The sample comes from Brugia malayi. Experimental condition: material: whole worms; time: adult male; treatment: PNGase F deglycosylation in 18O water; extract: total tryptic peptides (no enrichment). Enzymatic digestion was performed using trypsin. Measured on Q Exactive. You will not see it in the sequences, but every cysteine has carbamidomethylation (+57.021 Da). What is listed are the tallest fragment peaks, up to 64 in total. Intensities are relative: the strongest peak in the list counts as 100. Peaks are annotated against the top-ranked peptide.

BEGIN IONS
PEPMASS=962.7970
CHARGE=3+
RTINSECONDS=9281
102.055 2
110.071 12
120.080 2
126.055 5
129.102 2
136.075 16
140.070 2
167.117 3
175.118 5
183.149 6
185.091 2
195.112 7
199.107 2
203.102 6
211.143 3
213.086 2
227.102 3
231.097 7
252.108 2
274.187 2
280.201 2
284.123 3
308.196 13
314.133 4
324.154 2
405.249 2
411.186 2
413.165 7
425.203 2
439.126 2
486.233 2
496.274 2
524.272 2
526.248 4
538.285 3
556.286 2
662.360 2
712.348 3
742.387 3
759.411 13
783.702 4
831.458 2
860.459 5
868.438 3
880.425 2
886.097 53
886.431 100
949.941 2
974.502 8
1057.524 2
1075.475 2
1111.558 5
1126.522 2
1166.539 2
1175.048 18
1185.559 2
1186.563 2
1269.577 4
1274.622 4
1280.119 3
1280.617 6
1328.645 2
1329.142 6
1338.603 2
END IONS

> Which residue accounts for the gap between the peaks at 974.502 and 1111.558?
With a residue mass of 137.059, histidine (H) matches the gap of 137.056.

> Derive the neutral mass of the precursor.
By the relation M = (m/z − 1.00728) × 3, M is 2885.369 Da.

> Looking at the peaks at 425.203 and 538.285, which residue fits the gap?
Gap of 113.082 observed, consistent with residue mass 113.084 for leucine or isoleucine (L/I).

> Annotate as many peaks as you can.
imm E at 102.06; imm H at 110.07; imm Y at 136.08; y1 at 175.12; a2 at 203.10; b2-H2O at 213.09; b2 at 231.10; y2 at 274.19; int. PPL at 308.20; int. PES at 314.13; int. EPP at 324.15; int. PPLP at 405.25; int. PPES at 411.19; b4 at 425.20; int. YCD at 439.13; int. PPQY at 486.23; int. PPESL at 524.27; b5 at 538.29; y9 2+ at 556.29; y5 at 662.36; y6-NH3 at 742.39; y6 at 759.41; y7 at 860.46; y22 3+ at 886.10; y22 3+ iso1 at 886.43; y8 at 974.50; y9 at 1111.56; y18 2+ at 1126.52; y19-NH3 2+ at 1166.54; y19 2+ at 1175.05; y10 at 1274.62; y21 2+ at 1280.12; y21 2+ iso1 at 1280.62; y22 2+ at 1328.65; y22 2+ iso1 at 1329.14

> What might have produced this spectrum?
TEPPLPPESLYCDIYHNTPPQYVR (confidence 99%)